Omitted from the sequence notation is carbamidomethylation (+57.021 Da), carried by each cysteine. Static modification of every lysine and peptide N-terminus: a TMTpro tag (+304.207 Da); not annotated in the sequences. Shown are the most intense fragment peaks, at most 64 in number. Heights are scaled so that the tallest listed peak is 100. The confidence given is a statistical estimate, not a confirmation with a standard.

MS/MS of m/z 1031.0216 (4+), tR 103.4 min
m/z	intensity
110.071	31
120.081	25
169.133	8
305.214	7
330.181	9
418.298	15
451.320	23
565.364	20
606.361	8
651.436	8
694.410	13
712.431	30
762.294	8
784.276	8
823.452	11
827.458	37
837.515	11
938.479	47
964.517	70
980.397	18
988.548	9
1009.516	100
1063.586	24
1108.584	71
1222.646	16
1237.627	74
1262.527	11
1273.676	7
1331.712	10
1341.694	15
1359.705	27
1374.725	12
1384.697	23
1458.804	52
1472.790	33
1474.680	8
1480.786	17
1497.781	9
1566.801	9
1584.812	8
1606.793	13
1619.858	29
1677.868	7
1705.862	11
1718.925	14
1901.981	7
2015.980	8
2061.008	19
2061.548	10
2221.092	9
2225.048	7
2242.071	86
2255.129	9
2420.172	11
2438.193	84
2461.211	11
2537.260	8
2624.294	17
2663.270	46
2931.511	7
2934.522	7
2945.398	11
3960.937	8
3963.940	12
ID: IFEEDAVEFISVPVPEFADSDPANIVHDFNK with a sodium ion in place of a proton (+21.982 Da); the site is not settled, probability 90%
Species: Rattus norvegicus
Precursor neutral mass: 4120.057 Da
Assignments: 1009.516 b6; 2242.071 y17; 2438.193 y19; 1237.627 b8; 1108.584 b7; 964.517 y5; 1458.804 y10; 938.479 b5; 2663.270 b21; 827.458 y4; 110.071 imm(H); 712.431 y3; 120.081 imm(F); 1063.586 y6; 451.320 y1; 1384.697 b9; 565.364 b2; 2624.294 y21; 418.298 b1; 694.410 b3; 2420.172 y19-H2O; 823.452 b4; 2945.398 b24; 2461.211 b19; 1566.801 b11-H2O; 1497.781 b10; 2015.980 y15; 1584.812 b11; 2537.260 y20; 1273.676 y8-NH3; 2225.048 y17-NH3; 305.214 whole tag

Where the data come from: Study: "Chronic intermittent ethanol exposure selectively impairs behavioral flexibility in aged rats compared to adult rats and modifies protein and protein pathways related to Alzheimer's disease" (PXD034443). The sample comes from Rattus norvegicus. Sample conditions: material: hippocampus; time: aged (70 weeks old at start); tmt mix: ethanol gavage and water gavage rats; fraction: 21. The protease used was trypsin. Spectra were acquired on Q Exactive HF.